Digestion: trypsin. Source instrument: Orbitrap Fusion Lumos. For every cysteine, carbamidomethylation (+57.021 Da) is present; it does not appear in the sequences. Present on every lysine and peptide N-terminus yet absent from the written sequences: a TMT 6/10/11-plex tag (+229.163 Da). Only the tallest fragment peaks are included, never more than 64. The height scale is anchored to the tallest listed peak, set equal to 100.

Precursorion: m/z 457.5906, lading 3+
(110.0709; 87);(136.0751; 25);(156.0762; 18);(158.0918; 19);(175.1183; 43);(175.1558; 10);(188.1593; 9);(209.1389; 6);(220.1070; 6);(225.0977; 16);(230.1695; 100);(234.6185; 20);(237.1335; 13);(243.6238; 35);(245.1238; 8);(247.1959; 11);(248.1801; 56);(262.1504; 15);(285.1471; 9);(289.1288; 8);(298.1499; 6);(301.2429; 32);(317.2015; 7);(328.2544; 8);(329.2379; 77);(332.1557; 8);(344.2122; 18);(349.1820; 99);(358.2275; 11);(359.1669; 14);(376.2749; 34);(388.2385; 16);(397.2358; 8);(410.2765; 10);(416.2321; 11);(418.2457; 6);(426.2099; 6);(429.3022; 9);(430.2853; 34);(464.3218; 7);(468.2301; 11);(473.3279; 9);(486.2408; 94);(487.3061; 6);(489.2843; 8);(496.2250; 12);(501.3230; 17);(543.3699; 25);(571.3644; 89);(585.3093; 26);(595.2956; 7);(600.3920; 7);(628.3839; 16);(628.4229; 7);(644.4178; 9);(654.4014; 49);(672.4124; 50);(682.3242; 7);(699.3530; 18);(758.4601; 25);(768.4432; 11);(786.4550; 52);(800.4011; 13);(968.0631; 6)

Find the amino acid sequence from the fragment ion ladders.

The neutral mass of the precursor (m/z 457.5906, 3+) is 1369.750 Da.

y series, reading in from the C-terminus, initial value water plus a proton (19.018):
y1 175.1183: +156.1005 = R
y2 262.1504: +87.0321 = S
y3 349.1820: +87.0316 = S
y4 486.2408: +137.0588 = H
y5 585.3093: +99.0685 = V
y6 699.3530: +114.0437 = N
y7 800.4011: +101.0481 = T
Remaining mass between the last y ion and MH+: 570.36 = a stretch that the mass alone does not identify

b ions, from the N-terminus, starting at a proton (1.007):
b1 329.2379: +328.2306 = V with the terminal +229.16
b3 571.3644: +242.1265 = a mass that would fit E + L/I
b4 672.4124: +101.0480 = T
b5 786.4550: +114.0426 = N

Sequence with mass gaps: V[242.1265]TNVHSSR.

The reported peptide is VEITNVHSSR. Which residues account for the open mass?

The gap of 242.1265 is EI, calculated 242.127.
Peptide mass: 1369.752 Da (calculated).

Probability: 0.99
Ions assigned: immonium H at 110.0709; y1-NH3 at 158.0918; y1 at 175.1183; internal VH-CO at 209.1389; internal HS at 225.0977; intact tag at 230.1695; y4-H2O^2 at 234.6185; internal VH at 237.1335; y4^2 at 243.6238; y2-NH3 at 245.1238; y2 at 262.1504; a1 at 301.2429; b1 at 329.2379; y3-NH3 at 332.1557; y3 at 349.1820; a2 at 430.2853; y4-H2O at 468.2301; y4 at 486.2408; a3 at 543.3699; b3 at 571.3644; y5 at 585.3093; a4 at 644.4178; b4-H2O at 654.4014; b4 at 672.4124; y6-NH3 at 682.3242; y6 at 699.3530; a5 at 758.4601; b5-H2O at 768.4432; b5 at 786.4550; y7 at 800.4011